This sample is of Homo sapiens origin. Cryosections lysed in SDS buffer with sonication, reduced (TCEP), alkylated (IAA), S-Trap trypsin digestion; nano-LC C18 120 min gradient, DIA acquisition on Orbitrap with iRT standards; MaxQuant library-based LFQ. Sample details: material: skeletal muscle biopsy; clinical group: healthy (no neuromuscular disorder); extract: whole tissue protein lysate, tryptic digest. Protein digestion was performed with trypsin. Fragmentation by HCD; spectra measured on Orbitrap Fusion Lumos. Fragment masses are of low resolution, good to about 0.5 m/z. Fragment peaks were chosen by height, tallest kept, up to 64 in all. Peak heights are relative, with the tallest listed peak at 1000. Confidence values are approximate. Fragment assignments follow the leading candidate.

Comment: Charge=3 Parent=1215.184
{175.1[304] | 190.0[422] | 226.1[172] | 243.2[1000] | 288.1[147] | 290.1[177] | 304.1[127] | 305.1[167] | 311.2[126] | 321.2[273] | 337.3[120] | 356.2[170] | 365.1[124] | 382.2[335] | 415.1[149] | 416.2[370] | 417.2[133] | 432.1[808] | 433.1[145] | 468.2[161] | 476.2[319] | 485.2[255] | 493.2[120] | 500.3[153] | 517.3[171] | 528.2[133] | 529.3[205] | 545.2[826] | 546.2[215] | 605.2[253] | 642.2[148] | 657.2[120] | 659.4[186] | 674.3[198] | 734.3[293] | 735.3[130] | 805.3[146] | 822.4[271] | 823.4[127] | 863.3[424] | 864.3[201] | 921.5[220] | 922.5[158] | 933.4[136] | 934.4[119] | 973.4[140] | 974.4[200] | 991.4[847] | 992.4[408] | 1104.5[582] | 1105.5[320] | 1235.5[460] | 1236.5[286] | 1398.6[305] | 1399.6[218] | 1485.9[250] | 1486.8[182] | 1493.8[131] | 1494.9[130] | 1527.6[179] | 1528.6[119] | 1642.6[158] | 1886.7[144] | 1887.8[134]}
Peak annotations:
* 175.1 = y1
* 190.0 = b1
* 290.1 = y2
* 304.1 = b2
* 415.1 = b3-NH3
* 432.1 = b3
* 433.1 = b3 iso1
* 476.2 = y3
* 528.2 = b4-NH3 or b9^2
* 545.2 = b4
* 546.2 = b4 iso1
* 605.2 = y4
* 657.2 = b5-NH3
* 674.3 = b5
* 734.3 = y5
* 735.3 = y5 iso1
* 863.3 = y6
* 864.3 = y6 iso1
* 973.4 = y7-H2O
* 974.4 = y7-NH3
* 991.4 = y7
* 992.4 = y7 iso1
* 1104.5 = y8
* 1105.5 = y8 iso1
* 1235.5 = y9
* 1236.5 = y9 iso1
* 1398.6 = y10
* 1399.6 = y10 iso1
* 1485.9 = y23^2
* 1527.6 = y11
* 1528.6 = y11 iso1
* 1642.6 = y12
* 1886.7 = y14
* 1887.8 = y14 iso1
Top candidate: [+42.0106]-M[+15.9949]NQIEPGVQYNYVYDEDEYMIQEEEWDR
Posterior probability: 90%
Other contenders: none close
PTMs: acetylation on the N-terminus and oxidation on M1
Chemical formula: C159H223N37O58S2
Theoretical neutral mass: 3642.5079 Da
Explained intensity: 62%
Observed mass: 3642.530 Da
Residues the ladder does not order: P6-Y14, D15-E16